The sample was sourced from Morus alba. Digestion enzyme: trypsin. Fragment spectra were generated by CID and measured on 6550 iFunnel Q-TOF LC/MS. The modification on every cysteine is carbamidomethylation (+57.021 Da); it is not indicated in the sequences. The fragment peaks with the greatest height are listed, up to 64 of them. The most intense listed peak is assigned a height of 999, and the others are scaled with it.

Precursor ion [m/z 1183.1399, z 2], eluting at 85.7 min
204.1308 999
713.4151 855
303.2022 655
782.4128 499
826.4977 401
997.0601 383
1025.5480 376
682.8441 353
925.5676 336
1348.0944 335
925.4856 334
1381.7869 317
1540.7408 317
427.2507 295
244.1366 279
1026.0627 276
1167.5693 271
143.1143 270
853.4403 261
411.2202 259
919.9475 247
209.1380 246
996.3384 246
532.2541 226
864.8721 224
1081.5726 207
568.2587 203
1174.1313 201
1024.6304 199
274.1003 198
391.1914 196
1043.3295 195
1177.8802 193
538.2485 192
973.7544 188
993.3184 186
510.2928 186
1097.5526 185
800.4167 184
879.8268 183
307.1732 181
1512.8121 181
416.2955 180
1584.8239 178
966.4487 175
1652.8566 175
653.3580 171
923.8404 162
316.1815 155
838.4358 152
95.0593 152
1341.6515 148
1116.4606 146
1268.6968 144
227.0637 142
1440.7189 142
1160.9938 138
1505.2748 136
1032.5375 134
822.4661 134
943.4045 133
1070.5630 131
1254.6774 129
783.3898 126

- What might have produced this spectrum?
  TLTTVHEAMLEDVVLPAEIVGK [0.99]

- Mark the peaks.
  204.1308 -> y2 | 303.2022 -> y3 | 316.1815 -> b3 | 411.2202 -> internal LPAE | 427.2507 -> internal DVVL | 510.2928 -> internal PAEIV | 653.3580 -> b6 | 713.4151 -> y7 | 782.4128 -> b7 | 826.4977 -> y8 | 853.4403 -> b8 | 925.4856 -> y17^2+ | 925.5676 -> y9 | 1024.6304 -> y10 | 1025.5480 -> y19^2+ | 1081.5726 -> b20^2+ | 1097.5526 -> b10 | 1174.1313 -> prec-18^2+ | 1268.6968 -> y12 | 1341.6515 -> b12 | 1381.7869 -> y13 | 1440.7189 -> b13 | 1512.8121 -> y14 | 1652.8566 -> b15